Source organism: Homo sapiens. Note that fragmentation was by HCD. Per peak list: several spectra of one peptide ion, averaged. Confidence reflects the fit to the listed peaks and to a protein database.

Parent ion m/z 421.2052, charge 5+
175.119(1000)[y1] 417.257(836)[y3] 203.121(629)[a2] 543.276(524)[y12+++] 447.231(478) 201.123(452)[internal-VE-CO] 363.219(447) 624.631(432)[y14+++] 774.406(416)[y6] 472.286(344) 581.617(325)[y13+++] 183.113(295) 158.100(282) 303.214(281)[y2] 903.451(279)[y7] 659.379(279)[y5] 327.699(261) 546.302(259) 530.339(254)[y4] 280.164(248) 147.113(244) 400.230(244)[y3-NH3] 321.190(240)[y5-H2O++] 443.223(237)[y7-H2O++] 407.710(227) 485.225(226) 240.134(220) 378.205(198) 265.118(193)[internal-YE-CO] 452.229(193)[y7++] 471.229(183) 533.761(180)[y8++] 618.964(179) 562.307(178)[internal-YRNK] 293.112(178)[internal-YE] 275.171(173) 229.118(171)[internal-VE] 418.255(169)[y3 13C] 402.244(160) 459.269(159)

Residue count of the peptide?
Its length is 16 residues.

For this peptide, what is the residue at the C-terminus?
Arginine (R).

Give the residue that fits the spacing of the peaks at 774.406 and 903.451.
The gap equals 129.045 and corresponds to glutamate (E), which has a residue mass of 129.043.

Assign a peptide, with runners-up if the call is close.
MVEDYRNKYEDEINKR
Certainty: 0.99

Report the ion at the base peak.
m/z 175.119: y1, the last residue (R), charge 1+.